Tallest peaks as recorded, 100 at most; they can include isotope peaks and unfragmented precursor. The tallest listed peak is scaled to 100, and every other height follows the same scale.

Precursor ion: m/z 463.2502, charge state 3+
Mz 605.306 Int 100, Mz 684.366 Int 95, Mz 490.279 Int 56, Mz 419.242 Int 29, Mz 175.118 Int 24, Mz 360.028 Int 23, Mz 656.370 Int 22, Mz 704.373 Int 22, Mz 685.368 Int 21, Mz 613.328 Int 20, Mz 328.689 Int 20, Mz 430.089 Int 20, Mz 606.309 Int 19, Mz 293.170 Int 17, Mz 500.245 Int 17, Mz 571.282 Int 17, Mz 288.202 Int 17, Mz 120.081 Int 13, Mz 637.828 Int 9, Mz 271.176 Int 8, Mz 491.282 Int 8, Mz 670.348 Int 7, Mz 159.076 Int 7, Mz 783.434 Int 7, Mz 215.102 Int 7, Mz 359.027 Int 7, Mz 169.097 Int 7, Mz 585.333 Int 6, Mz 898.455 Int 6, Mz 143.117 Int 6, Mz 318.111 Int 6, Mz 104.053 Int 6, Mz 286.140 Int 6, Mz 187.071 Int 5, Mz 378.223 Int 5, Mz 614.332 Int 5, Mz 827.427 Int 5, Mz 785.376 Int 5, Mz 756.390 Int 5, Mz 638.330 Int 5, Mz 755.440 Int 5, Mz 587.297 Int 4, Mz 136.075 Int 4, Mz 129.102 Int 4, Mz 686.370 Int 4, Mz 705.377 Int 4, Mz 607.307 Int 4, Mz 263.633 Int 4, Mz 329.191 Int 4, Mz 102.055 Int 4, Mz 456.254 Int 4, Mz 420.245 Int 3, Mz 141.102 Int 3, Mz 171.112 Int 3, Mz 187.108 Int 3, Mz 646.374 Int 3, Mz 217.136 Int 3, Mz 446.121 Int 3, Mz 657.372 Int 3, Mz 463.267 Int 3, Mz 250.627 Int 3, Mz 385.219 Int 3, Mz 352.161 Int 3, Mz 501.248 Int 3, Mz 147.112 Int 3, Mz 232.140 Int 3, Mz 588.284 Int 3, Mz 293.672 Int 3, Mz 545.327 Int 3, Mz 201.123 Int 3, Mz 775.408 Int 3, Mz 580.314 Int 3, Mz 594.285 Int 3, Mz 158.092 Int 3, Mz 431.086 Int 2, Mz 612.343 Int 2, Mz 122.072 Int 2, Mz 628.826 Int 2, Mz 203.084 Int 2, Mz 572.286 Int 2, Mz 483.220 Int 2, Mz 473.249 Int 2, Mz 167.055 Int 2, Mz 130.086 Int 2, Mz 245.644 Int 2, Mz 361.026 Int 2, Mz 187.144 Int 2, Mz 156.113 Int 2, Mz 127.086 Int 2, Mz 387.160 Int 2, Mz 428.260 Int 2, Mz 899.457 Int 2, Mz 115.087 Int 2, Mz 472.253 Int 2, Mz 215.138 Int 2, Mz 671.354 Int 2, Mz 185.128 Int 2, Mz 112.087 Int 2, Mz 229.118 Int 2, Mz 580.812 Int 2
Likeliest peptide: IDRDLAVDAMIR
Conf.: firm
Not ruled out: none
Formula: C58H102N18O19S
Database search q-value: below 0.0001
Precursor neutral mass: 1386.729 Da
Assignments: y5 605.306, b6 684.366, y4 490.279, y3 419.242, y1 175.118, a6 656.370, y6 704.373, b6+i 685.368, b5 613.328, y5+i 606.309, b4 500.245, y2 288.202, y11^2 637.828, y2-NH3 271.176, y4+i 491.282, DA-CO internal 159.076, b7 783.434, VD internal 215.102, a5 585.333, b8 898.455, AV-CO internal 143.117, DAM internal 318.111, imm. M 104.053, AVD internal 286.140, DA internal 187.071, b5+i 614.332, y11^2+i 638.330, a7 755.440, y5-H2O 587.297, b6+2i 686.370, y6+i 705.377, y5+2i 607.307, RDLA internal 456.254, y3+i 420.245, AV internal 171.112, VD-CO internal 187.108, a6+i 657.372, b4^2 250.627, b3 385.219, b4+i 501.248, y5-NH3 588.284, a2 201.123, y7 775.408, y10^2 580.314, y1-NH3 158.092, y11-H2O^2 628.826, AM internal 203.084, b4-NH3 483.220, y4-NH3 473.249, y4^2 245.644, DRD internal 387.160, b8+i 899.457, a4 472.253, LA internal 185.128, imm. R-NH3 112.087, b2 229.118, y10^2+i 580.812

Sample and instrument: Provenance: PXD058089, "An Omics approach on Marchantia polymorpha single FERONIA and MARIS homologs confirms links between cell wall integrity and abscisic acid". Sample origin: Marchantia polymorpha. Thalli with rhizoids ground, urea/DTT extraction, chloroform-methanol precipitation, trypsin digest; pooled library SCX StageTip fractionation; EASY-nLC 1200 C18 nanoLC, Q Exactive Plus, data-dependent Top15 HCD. Sample details: run type: fraction series; material: thallus with rhizoids; pooled conditions: Tak-1, Tak-2, Mpfer-1, Mpmri-1; extract: strong cation exchange fractionation; fraction: SCX fraction 8. Protease for the digest: trypsin. Note that the data were acquired on Q Exactive Plus with HCD fragmentation.